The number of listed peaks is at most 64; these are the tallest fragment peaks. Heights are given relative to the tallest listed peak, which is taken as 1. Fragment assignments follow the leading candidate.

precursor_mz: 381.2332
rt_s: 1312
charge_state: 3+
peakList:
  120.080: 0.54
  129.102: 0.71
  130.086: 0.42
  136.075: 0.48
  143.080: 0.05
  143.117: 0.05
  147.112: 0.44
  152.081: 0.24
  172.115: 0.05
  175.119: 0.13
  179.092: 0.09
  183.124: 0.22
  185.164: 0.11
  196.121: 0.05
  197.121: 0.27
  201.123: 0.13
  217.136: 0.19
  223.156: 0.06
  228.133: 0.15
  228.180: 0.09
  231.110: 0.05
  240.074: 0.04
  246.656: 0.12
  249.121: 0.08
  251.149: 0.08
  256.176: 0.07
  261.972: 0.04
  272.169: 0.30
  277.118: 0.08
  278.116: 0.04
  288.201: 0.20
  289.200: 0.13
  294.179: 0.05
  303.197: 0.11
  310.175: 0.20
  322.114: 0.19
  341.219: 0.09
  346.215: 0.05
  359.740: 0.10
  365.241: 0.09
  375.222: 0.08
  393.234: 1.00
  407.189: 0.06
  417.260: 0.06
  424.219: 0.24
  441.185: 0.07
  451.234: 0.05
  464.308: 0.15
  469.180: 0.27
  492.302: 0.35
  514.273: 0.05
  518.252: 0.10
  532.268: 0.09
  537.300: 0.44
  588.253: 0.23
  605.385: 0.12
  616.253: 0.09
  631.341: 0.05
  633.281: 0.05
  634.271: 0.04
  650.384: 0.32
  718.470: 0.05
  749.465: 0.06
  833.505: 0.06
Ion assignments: y1 +K = 147.11, y2 +Y = 310.18, y3 +N = 424.22, y4 +L = 537.30, y5 +I = 650.38, b2 +RV = 256.18, b3 +H = 393.23, b3^2+ = 197.12, b4 +V = 492.30, b4^2+ = 246.66, b5 +I = 605.39, b5^2+ = 303.20, b6 +L = 718.47, b6^2+ = 359.74, y1-H2O = 129.10, y1-NH3 = 130.09, y3-NH3 = 407.19, b2-NH3^2+ = 120.08, a2 = 228.18, a3 = 365.24, a4 = 464.31, int LN = 228.13, int ILN = 341.22, imm. Y = 136.08
Possible identities:
#1 RVHVILNYK	99%
Molecular formula: C53H88N16O12; Calculated monoisotopic mass: 1140.6768 Da; Precursor error: +0.9 ppm; Intensity explained: 62%; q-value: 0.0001; Protein match: Calreticulin (crt-1, P27798); Location: 138-146; Precursor neutral mass: 1140.678 Da; Order not shown by the fragments: R1-V2

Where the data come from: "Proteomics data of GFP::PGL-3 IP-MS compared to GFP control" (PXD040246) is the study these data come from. The origin of the sample is Caenorhabditis elegans. Sample conditions: material: embryos; treatment: heat stress (26 °C); extract: GFP-Trap immunoprecipitation. Proteins were subjected to digestion with trypsin. Instrument: Orbitrap Exploris 480 (fragmentation by HCD).